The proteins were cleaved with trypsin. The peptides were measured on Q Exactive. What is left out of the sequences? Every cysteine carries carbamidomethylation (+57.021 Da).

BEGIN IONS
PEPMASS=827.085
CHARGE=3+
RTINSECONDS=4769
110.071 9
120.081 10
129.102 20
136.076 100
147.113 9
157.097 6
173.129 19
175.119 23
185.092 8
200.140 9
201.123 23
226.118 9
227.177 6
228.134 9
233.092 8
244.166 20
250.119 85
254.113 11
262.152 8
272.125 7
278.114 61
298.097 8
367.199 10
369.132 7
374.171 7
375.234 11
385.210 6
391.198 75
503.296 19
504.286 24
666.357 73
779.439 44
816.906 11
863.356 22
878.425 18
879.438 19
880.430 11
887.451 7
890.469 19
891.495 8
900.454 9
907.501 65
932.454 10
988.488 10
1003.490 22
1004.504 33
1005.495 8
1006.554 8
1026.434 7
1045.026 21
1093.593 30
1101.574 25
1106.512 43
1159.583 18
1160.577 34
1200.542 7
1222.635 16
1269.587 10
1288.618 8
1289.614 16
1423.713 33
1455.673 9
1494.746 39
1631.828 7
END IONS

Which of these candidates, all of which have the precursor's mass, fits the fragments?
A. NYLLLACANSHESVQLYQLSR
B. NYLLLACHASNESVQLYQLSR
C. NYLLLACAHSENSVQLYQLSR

Best fit: B
Match counts for b and y ions: 17 for A, 19 for B and 17 for C.

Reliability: 0.99
Peak annotations:
| m/z | ion |
|---|---|
| 175.119 | y1 |
| 262.152 | y2 |
| 375.234 | y3 |
| 503.296 | y4 |
| 666.357 | y5 |
| 779.439 | y6 |
| 907.501 | y7 |
| 1006.554 | y8 |
| 1093.593 | y9 |
| 1222.635 | y10 |
| 1423.713 | y12 |
| 1494.746 | y13 |
| 1631.828 | y14 |
| 988.488 | y17++ |
| 1045.026 | y18++ |
| 1101.574 | y19++ |
| 278.114 | b2 |
| 391.198 | b3 |
| 504.286 | b4 |
| 890.469 | y7-NH3 |
| 374.171 | b3-NH3 |
| 1455.673 | b13-H2O |
| 250.119 | a2 |
| 173.129 | internal LS-CO |
| 200.140 | internal VQ-CO |
| 201.123 | internal LS |
| 227.177 | internal LL |
| 228.134 | internal VQ |
| 298.097 | internal CH |
| 369.132 | internal ACH |
| 110.071 | imm. H |
| 136.076 | imm. Y |